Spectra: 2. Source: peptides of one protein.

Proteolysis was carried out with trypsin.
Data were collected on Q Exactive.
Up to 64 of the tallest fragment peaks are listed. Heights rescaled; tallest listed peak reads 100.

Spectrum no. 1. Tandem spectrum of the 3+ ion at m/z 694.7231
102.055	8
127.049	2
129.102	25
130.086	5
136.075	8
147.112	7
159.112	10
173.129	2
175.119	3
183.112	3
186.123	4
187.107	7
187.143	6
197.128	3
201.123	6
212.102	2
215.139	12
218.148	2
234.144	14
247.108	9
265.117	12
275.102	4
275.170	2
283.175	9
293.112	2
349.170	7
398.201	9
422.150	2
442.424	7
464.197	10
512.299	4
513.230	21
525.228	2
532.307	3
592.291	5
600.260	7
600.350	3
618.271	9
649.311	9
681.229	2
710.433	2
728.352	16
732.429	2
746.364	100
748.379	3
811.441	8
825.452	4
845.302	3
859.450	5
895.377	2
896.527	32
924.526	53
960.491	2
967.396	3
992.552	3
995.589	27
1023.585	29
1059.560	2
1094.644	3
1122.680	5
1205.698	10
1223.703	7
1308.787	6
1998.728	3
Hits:
- VSSGIRPNLVVTIPGKDDSK [99%]
What each peak is:
746.364 y7
924.526 b9
896.527 a9
1023.585 b10
995.589 a10
129.102 y1-H2O
513.230 int. PGKDD
728.352 y7-H2O
234.144 y2
215.139 int. TI
464.197 y4
159.112 a2
1205.698 b12-H2O
649.311 y6
283.175 int. PGK
398.201 int. PGKD
811.441 b8
600.260 int. PGKDDS
147.112 y1
349.170 y3
1223.703 b12
187.107 b2
187.143 int. TI-CO
201.123 int. VT
592.291 y5
130.086 y1-NH3
859.450 y8
512.299 b10^2
186.123 int. GK
183.112 int. VT-H2O
197.128 int. TI-H2O
600.350 b6
1059.560 y10
960.491 y9
173.129 int. VT-CO
212.102 int. PN

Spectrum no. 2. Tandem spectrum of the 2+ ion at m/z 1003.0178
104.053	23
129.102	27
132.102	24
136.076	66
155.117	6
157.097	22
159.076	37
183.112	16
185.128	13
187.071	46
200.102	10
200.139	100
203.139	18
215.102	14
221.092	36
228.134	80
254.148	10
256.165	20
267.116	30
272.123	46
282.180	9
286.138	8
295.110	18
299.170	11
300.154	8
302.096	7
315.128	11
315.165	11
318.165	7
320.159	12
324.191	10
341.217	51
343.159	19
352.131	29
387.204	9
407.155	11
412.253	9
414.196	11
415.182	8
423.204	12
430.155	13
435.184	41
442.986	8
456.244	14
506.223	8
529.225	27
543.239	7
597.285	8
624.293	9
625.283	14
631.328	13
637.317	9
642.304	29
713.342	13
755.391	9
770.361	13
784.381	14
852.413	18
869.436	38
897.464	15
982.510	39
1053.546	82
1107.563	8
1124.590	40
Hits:
- NLIDDAQVLAALMYGVDAL [99%]
What each peak is:
200.139 a2
1053.546 b10
228.134 b2
136.076 imm. Y
341.217 b3
187.071 int. DA
272.123 int. GVD
435.184 int. YGVD
1124.590 b11
982.510 b9
869.436 b8
159.076 int. DA-CO
221.092 int. YG
267.116 int. MY-CO
352.131 int. MYG
642.304 b6
129.102 int. GV-CO
132.102 y1
104.053 imm. M
157.097 int. GV
256.165 int. LAA
343.159 int. GVDA
295.110 int. MY
203.139 y2
852.413 b8-NH3
456.244 b4
625.283 b6-NH3
215.102 int. VD
185.128 y2-H2O
430.155 int. DDAQ
770.361 b7
320.159 int. YGV
414.196 int. DAQV
315.128 int. DAQ
299.170 int. AQV
324.191 b3-NH3
200.102 int. AQ
412.253 int. AQVL
624.293 b6-H2O
637.317 y6
387.204 int. AALM
1107.563 b11-NH3
286.138 int. VDA
415.182 int. IDDA
300.154 y3-H2O
318.165 y3
302.096 int. DDA

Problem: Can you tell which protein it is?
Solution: ArgE/DapE family peptidase (HMPREF9195_02074, A0AA87TE75, Treponema medium).

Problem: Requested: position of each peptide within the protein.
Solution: VSSGIRPNLVVTIPGKDDSK (69-88), NLIDDAQVLAALMYGVDAL (393-411).

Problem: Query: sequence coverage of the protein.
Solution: Residue count: 39 covered of 411 total (9%).